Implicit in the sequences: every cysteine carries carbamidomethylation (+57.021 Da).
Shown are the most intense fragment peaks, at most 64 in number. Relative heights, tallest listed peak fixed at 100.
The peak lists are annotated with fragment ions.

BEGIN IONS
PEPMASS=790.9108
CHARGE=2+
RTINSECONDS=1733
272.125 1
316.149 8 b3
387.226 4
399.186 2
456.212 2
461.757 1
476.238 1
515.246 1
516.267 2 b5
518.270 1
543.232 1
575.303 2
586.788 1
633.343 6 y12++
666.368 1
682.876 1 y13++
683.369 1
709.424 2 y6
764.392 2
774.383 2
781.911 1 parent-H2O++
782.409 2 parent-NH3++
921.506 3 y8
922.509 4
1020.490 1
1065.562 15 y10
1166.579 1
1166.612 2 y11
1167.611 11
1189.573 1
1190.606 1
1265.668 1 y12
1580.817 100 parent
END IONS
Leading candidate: SEVVTGSPDKSTFVK
Confidence in the match: 0.90
Taxon: Flavobacterium johnsoniae
Observed mass: 1579.807 Da
Cleavage: one end was not made by the enzyme
Order taken from the database: S1-E2, G6-S7, P8-D9, K10-K15

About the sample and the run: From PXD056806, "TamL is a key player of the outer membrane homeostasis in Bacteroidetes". organism=Flavobacterium johnsoniae. Recorded for this sample: medium: CYE medium. Proteins were cut into peptides with trypsin. MS instrument: timsTOF Pro.